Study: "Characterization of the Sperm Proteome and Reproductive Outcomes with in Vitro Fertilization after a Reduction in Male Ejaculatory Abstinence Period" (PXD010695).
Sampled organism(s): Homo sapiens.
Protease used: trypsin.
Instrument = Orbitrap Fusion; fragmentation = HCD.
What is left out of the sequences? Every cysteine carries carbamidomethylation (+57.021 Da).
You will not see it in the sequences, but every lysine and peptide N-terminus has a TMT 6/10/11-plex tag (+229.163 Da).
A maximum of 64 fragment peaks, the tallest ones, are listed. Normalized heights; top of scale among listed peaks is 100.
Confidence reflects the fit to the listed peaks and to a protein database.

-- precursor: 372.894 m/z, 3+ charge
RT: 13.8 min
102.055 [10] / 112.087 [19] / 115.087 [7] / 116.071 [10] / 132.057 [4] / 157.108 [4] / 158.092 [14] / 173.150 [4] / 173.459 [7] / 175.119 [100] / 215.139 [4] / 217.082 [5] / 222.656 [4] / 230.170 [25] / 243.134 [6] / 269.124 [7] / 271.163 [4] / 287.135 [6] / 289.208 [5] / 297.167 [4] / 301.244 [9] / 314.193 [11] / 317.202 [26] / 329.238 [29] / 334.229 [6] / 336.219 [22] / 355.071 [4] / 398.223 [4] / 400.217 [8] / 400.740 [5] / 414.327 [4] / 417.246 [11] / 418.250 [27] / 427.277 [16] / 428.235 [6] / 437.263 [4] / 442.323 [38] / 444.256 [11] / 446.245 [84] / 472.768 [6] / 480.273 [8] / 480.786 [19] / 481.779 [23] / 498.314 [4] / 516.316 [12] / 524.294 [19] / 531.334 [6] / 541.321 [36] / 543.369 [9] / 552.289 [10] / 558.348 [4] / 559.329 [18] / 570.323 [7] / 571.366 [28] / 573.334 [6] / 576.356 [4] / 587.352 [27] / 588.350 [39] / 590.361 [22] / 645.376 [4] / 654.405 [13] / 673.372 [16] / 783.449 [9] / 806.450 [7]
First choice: SELNLRR
Confidence: almost certain, 99%
Calculated mass: 1115.6614 Da
Intensity explained: 54%
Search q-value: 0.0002
Protein's organism: Homo sapiens
Observed mass: 1115.660 Da
Interpreted peaks: immonium E = 102.06, immonium R-NH3 = 112.09, y1-H2O = 157.11, y1-NH3 = 158.09, y1 = 175.12, int EL-CO = 215.14, y3++ = 222.66, tag ion = 230.17, int EL = 243.13, y4-NH3++ = 271.16, a1 = 289.21, y2-NH3 = 314.19, b1 = 317.20, y5++ = 336.22, y6++ = 400.74, a2 = 418.25, y3-NH3 = 427.28, b2-H2O = 428.24, b2 = 446.25, a3 = 531.33, b3-H2O = 541.32, y4 = 558.35, b3 = 559.33, a4 = 645.38, y5-NH3 = 654.41, b4 = 673.37, y6-NH3 = 783.45